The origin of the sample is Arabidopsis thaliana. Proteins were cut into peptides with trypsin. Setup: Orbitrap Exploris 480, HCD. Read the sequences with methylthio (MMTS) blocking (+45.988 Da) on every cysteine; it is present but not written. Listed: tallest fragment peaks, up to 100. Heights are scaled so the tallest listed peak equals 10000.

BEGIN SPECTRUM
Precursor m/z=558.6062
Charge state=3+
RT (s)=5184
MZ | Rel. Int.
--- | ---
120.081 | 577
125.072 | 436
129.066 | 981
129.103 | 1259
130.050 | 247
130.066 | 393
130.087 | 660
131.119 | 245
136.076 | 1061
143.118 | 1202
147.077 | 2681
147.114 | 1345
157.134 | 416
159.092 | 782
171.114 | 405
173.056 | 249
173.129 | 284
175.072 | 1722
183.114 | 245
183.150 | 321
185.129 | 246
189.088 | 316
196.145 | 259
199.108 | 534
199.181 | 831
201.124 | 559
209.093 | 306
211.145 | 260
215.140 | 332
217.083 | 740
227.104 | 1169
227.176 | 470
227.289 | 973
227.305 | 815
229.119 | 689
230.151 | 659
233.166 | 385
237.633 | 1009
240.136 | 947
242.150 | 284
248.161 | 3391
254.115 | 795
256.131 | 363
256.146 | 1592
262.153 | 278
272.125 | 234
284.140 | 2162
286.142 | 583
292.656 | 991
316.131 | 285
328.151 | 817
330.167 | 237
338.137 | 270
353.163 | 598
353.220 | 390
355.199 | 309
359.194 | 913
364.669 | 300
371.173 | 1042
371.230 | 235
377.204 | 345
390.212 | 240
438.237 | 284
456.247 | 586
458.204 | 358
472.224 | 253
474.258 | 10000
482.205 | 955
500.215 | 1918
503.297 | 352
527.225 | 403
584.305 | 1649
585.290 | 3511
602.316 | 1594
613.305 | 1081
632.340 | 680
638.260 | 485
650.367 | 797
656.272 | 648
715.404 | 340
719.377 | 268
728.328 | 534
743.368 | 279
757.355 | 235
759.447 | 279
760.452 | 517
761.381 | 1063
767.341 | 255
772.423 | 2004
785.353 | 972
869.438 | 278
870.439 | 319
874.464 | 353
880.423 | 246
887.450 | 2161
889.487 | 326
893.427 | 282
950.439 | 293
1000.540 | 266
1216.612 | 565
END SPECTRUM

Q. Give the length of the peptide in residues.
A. Number of residues: 15.

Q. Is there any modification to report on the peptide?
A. No modification to report.

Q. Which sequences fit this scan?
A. SSPWSELDGLQPETK, 99%

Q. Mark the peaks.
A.
474.258 → y4
585.290 → y5-NH3
248.161 → y2
147.077 → a2
284.140 → int PW
887.450 → y8
772.423 → y7
500.215 → int PWSE
175.072 → b2
584.305 → y5-H2O
602.316 → y5
256.146 → int PW-CO
147.114 → y1
129.103 → y1-H2O
143.118 → int GL-CO
227.104 → int PE
613.305 → int PWSEL
371.173 → int SPW
237.633 → y4++
292.656 → y5-H2O++
359.194 → y3-H2O
328.151 → int PET
254.115 → b3-H2O
159.092 → imm(W)
217.083 → int SE
229.119 → y4-NH3++
130.087 → y1-NH3
230.151 → y2-H2O
656.272 → b6-H2O
353.163 → int SPW-H2O
456.247 → y4-H2O
286.142 → int LDG
1216.612 → y11
728.328 → int PWSELD
199.108 → int PE-CO
171.114 → int GL
527.225 → b5-H2O
458.204 → b4
377.204 → y3
715.404 → y6
189.088 → int SE-CO
209.093 → int PE-H2O
242.150 → int LQ
869.438 → y8-H2O
1000.540 → y9
173.056 → int DG
330.167 → int SEL
272.125 → b3

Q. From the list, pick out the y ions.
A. y1, y2, y3, y4, y5, y6, y7, y8, y9 and y11.